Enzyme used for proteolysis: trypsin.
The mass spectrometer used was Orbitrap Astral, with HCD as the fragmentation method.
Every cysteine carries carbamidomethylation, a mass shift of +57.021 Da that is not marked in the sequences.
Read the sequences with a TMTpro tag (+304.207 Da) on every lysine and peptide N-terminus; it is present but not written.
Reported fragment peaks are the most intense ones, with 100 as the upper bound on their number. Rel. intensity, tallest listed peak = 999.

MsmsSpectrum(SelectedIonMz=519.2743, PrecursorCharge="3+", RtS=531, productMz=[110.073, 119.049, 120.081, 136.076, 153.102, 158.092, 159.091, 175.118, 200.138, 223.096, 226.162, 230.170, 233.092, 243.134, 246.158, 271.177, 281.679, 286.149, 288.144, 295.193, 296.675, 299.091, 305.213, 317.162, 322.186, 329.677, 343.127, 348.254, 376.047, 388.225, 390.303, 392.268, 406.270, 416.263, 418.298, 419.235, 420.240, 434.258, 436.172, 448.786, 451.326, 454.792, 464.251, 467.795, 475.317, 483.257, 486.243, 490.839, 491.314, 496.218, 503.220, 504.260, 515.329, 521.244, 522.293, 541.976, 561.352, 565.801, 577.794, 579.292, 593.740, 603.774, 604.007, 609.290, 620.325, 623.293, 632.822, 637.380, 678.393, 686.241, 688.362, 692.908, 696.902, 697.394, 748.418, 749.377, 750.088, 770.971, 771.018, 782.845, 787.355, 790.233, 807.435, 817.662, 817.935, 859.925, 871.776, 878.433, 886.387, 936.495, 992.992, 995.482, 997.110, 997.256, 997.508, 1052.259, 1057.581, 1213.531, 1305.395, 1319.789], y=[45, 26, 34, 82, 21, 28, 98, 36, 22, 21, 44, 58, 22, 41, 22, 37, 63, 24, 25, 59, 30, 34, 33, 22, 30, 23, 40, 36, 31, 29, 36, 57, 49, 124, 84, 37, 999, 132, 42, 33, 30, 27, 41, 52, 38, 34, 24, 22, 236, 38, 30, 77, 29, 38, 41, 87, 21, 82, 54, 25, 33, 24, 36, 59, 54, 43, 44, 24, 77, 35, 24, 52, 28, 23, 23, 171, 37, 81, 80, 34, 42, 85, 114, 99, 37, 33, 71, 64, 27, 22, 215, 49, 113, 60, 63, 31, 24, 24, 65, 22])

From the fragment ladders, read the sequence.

Precursor at m/z 519.2743 and 3+, hence neutral mass 1554.801 Da.

y series from the C-terminal end, starting value H2O + H+ (19.018):
y1 175.118: +156.100 = R
y3 416.263: +241.145 = tentatively L/I + Q, order unknown
y4 515.329: +99.066 = V
y5 678.393: +163.064 = Y
y6 807.435: +129.042 = E
y7 936.495: +129.060 = E
Between the last y ion and the whole peptide (MH+): 619.31 = tentatively E + W, after taking off the terminal +304.21, order unknown

b-ion series, N-terminus onward, starting at 1.007 (a proton):
b1 434.258: +433.251 = E with the terminal +304.21
b2 620.325: +186.067 = W
b3 749.377: +129.052 = E
b4 878.433: +129.056 = E

Reading, N- to C-terminus: EWEEYV[241.145]R (unresolved stretches are given as masses).

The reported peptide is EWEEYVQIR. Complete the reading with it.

Gap 241.145 -> QI (241.143)
The whole peptide comes to 1554.800 Da, against 1554.801 measured.

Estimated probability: 0.99
Matched peaks:
- 749.377: b3
- 434.258: b1
- 416.263: y3
- 807.435: y6
- 159.091: W immonium
- 136.076: Y immonium
- 678.393: y5
- 878.433: b4
- 620.325: b2
- 406.270: a1
- 271.177: y2-NH3
- 175.118: y1
- 305.213: whole tag
- 515.329: y4
- 158.092: y1-NH3
- 936.495: y7